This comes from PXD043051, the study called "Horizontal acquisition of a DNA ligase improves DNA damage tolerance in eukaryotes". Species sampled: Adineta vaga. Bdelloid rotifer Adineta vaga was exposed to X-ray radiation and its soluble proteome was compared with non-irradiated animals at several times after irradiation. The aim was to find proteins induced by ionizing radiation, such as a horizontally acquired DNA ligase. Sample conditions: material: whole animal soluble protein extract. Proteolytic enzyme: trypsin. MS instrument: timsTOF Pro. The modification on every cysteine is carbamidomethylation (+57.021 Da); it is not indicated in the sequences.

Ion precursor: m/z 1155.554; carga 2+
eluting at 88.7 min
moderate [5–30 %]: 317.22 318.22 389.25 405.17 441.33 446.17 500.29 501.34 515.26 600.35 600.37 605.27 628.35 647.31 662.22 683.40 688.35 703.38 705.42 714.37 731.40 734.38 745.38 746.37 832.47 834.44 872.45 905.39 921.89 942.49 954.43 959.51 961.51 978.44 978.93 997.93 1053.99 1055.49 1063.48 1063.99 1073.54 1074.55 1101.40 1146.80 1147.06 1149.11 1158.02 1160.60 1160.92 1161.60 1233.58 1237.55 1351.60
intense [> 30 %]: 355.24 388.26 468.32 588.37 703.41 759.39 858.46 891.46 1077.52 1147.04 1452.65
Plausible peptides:
- ALGILCMVTNCGEGMDSLAIGK [high, 99%]
PTMs: only the fixed ones | Chemical formula: C95H164N26O32S4 | Calculated monoisotopic mass: 2309.0888 Da | Intensity explained: 63% | Bond coverage: 16 of 21 | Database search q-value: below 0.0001 | Precursor neutral mass: 2309.093 Da | Residues the ladder does not order: A1-L2, G3-I4, G12-E13, I20-K22
Peak annotations: 317.22 (y3), 355.24 (b4), 388.26 (y4), 468.32 (b5), 501.34 (y5), 588.37 (y6), 600.35 (a6), 628.35 (b6), 703.41 (y7), 731.40 (a7), 759.39 (b7), 834.44 (y8), 858.46 (b8), 891.46 (y9), 921.89 (y17^2), 959.51 (b9), 978.44 (y18^2), 1063.48 (y20^2), 1063.99 (y20^2 isotope), 1073.54 (b10), 1074.55 (b10 isotope), 1077.52 (y11), 1147.04 (precursor-NH3^2), 1233.58 (b11), 1237.55 (y12), 1351.60 (y13), 1452.65 (y14)